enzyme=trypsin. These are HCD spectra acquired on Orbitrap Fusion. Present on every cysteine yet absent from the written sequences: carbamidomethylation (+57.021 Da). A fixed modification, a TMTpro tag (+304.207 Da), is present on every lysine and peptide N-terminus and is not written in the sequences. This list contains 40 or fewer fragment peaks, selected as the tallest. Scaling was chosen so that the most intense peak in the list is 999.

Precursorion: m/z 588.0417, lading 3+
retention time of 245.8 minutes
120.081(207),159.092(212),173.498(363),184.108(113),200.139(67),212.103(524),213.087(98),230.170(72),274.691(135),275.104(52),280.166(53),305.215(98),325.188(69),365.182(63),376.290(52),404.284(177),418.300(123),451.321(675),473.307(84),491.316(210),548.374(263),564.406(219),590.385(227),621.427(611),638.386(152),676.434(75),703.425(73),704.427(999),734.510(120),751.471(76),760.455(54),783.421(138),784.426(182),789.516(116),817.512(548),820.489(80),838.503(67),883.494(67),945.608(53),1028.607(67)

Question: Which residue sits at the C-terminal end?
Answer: Lysine (K)

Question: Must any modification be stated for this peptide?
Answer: None.

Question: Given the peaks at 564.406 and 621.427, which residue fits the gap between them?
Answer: The peaks are 57.021 apart, matching glycine (G) with residue mass 57.021.

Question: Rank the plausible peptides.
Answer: VSVNLPNIGIK
Reliability: confident, 99%
Next best: none in contention

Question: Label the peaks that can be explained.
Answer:
y1 +K: 451.321
y2 +I: 564.406
y3 +G: 621.427
y4 +I: 734.510
y6 +PN: 945.608
y6²⁺: 473.307
b1 +V: 404.284
b2 +S: 491.316
b3 +V: 590.385
b4 +N: 704.427
b5 +L: 817.512
b7 +PN: 1028.607
a1: 376.290
a4: 676.434
a5: 789.516
int PN-CO: 184.108
int PN: 212.103
int NLP: 325.188
whole tag: 305.215

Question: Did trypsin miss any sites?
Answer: There are none.

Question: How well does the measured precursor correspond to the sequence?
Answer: The theoretical m/z is 588.0409, which gives an error of +1.3 ppm.

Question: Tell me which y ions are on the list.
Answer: y1, y2, y3, y4 and y6.